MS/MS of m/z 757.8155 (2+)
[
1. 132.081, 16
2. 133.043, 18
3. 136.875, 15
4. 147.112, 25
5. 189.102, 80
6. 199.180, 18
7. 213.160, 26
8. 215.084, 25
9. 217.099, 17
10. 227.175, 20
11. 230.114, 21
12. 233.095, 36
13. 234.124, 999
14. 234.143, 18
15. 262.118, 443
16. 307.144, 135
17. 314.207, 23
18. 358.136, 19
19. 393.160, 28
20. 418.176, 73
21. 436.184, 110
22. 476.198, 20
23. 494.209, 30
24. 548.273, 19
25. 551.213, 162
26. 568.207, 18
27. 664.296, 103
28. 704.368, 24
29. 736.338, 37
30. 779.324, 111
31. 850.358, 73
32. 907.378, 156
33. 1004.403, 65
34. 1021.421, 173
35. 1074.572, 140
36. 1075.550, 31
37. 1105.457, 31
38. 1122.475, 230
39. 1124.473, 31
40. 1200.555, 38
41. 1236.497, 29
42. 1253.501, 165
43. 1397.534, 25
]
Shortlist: {"[Carbamidomethyl]-GFMTNGADIDEC[Carbamidomethyl]K": "70%"}
Observed mass: 1513.616 Da
Marked peaks:
  147.112 y1
  307.144 y2
  436.184 y3
  551.213 y4
  664.296 y5
  779.324 y6
  850.358 y7
  907.378 y8
  1021.421 y9
  1122.475 y10
  1253.501 y11
  262.118 b2
  393.160 b3
  494.209 b4
  418.176 y3-H2O
  1004.403 y9-NH3
  1105.457 y10-NH3
  1236.497 y11-NH3
  476.198 b4-H2O
  234.124 a2
  215.084 MT-H2O internal
  233.095 MT internal
  358.136 NGAD internal
  133.043 Imm-C(cam)

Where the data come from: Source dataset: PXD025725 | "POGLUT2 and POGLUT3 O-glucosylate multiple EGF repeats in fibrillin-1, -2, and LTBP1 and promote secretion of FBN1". The sample analysed here came from Homo sapiens. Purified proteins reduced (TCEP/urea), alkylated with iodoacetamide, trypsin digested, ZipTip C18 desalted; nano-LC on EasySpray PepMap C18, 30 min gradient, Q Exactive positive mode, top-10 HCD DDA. Sample conditions: strain: primary dermal fibroblasts; material: FBN1 immunoprecipitated from conditioned medium; protein: endogenous full-length FBN1. enzyme=trypsin. Mass spectrometer: Q Exactive. Fragmentation method: HCD.